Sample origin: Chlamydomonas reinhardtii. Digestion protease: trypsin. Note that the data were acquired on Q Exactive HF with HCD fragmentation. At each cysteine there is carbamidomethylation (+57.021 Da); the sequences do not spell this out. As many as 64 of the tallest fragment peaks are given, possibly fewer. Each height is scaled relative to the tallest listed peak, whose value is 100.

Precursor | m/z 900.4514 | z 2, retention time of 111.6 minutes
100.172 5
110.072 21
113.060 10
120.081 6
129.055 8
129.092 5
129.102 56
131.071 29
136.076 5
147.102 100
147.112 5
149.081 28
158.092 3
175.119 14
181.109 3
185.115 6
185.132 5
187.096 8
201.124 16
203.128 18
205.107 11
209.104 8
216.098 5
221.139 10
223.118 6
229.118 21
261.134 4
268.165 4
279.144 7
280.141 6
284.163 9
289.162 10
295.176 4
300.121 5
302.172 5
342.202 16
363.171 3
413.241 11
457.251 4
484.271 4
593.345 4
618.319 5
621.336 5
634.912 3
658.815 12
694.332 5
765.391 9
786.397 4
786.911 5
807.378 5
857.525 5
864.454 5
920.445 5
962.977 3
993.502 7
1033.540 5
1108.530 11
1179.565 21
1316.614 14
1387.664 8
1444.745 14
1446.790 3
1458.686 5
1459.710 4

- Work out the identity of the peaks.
  y1 +R 175.12
y2 +N 289.16
y5 +SLE 618.32
y6 +F 765.39
y7 +V 864.45
y8 +E 993.50
y9 +D 1108.53
y10 +A 1179.57
y11 +H 1316.61
y11^2+ 658.82
y12 +A 1387.66
y12^2+ 694.33
y13 +A 1458.69
y14^2+ +L 786.40
b2 +DI 229.12
b3 +L 342.20
b4 +A 413.24
b5 +A 484.27
b6 +H 621.34
y1-NH3 158.09
a2 201.12
internal AAH 280.14
immonium H 110.07
immonium F 120.08

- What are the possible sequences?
  DILAAHADEVFSLENR (prob. 99%)

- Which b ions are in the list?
  b2, b3, b4, b5 and b6.

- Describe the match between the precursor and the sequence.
  By calculation the m/z is 900.4498, which means an error of +1.8 ppm.

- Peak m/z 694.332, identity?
  Ion y12^2+ is the peak at m/z 694.332: the last 12 residues (AHADEVFSLENR), charge 2+.

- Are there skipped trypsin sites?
  Missed cleavages: none.